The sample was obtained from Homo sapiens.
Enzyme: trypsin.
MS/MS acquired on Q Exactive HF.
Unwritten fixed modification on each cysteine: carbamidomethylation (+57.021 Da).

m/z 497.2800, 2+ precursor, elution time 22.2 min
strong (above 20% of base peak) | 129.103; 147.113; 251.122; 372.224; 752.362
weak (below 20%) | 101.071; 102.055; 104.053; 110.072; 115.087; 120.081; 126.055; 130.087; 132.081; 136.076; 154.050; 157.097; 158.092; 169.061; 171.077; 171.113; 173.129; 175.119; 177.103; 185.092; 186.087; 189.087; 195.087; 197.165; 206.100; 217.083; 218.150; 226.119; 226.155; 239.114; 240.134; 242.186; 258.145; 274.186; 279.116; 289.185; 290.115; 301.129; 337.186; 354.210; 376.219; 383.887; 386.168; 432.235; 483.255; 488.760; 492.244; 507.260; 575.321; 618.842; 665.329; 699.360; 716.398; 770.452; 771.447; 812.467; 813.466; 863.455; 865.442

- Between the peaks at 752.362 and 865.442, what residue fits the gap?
  The gap is 113.080, which matches leucine or isoleucine (L/I), residue mass 113.084.

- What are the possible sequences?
  KITMLEMK - 90%

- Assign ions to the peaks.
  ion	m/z
immonium E	102.055
immonium M	104.053
y1-H2O	129.103
y1-NH3	130.087
y1	147.113
b2	242.186
parent-NH3(2+)	488.760
b6	716.398
y6	752.362
y7	865.442
Likely interfering peptide: KLSSAMSAAK, 2+, precursor 497.27. Ions: y2 218.150, y3 289.185, y4 376.219, y5 507.260, y7 665.329